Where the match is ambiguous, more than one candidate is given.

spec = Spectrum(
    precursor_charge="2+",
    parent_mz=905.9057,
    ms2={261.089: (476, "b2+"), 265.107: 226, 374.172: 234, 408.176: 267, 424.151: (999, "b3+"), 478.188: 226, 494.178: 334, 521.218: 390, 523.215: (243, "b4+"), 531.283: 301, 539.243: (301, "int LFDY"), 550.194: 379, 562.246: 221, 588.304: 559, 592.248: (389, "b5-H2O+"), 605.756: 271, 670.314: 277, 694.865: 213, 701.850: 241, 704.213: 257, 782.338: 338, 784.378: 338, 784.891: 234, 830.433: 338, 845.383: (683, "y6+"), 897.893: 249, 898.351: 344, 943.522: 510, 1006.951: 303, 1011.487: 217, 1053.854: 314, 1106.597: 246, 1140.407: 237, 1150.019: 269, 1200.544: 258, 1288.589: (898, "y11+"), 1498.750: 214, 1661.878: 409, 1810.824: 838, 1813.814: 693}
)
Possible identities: {"MEYVSGGELFDYIC(+57.02)K": "moderate"}
Neutral mass: 1809.797 Da

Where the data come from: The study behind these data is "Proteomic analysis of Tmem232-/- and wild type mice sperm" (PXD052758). Species sampled: Mus musculus. Sample conditions: material: sperm from caudal epididymis; time: 8 weeks old; multiplexed genotypes: Tmem232 knockout and wild type. The protein sample was treated with trypsin for digestion. Instrument: timsTOF Pro. Fragment peaks have been charge-reduced to 1+ wherever their charge could be determined.